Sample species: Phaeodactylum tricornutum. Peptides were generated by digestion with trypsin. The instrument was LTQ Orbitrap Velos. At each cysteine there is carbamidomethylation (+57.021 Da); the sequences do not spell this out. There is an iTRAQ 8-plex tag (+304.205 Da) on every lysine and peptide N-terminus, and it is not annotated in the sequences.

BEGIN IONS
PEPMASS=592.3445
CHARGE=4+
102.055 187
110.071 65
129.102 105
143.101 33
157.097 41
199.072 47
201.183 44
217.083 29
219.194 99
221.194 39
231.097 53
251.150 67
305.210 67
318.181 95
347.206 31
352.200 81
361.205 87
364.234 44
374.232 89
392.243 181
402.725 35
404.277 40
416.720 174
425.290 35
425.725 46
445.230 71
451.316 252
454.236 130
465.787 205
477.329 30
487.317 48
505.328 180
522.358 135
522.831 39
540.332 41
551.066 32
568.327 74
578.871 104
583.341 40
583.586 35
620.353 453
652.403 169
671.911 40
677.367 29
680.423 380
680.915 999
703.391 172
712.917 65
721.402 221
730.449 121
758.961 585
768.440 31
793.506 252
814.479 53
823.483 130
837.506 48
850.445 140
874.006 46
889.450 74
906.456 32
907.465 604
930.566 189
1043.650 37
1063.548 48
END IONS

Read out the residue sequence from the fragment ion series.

Precursor record: m/z 592.3445 | charge 4+ | neutral mass 2365.349 Da.

Series: y; read from: C-terminus; start: water plus a proton (19.018):
y1 451.316: +432.298 = K(+304.21)
y2 522.358: +71.042 = A
y4 680.423: +158.065 = maybe A + S, or G + T; order not shown
y5 793.506: +113.083 = L/I
y6 930.566: +137.060 = H
y7 1043.650: +113.084 = L/I
From the last y ion to the intact peptide (MH+): 1322.71 = unidentified residues

b series, read from the N-terminus, beginning at a proton (1.007):
b1 392.243: +391.236 = S with the terminal +304.21
b2 505.328: +113.085 = L/I
b3 620.353: +115.025 = D
b4 721.402: +101.049 = T
b5 850.445: +129.043 = E
b6 907.465: +57.020 = G
b 1063.548: +156.083 = maybe R, or G + V; order not shown

The complement of y 1043.650 lies 260.17 from b 1063.548: maybe F + L/I; order not shown

So far the sequence reads SLDTEG<gap 156.083><gap 260.17>LHL<gap 158.065>AK, with masses in place of the unread parts. Read L as L or I.

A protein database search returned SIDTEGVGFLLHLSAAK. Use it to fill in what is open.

156.083 Da is VG, whose residues add up to 156.090.
260.17 Da is FL, whose residues add up to 260.152.
158.065 Da is SA, whose residues add up to 158.069.
Total: 2365.347 Da calculated, 2365.349 Da from the precursor.

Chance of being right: 0.99
Interpreted peaks:
y10 2+	680.915
b6	907.465
y12 2+	758.961
b3	620.353
y4	680.423
y1	451.316
y5	793.506
b4	721.402
y6 2+	465.787
y6	930.566
Imm-E	102.055
b1	392.243
b2	505.328
b4-H2O	703.391
y9 2+	652.403
b5	850.445
y2	522.358
y13 2+	823.483
y11 2+	730.449
internal-GV-CO	129.102
y8 2+	578.871
internal-GFL	318.181
b6-H2O	889.450
cleaved tag	305.210
internal-LH	251.150
Imm-H	110.071
internal-TE	231.097
y13-H2O 2+	814.479
b2-H2O	487.317
b8	1063.548
internal-DT-H2O	199.072
y14 2+	874.006
internal-LLH	364.234
internal-GV	157.097
y10-H2O 2+	671.911
y7	1043.650
a2	477.329
internal-DT	217.083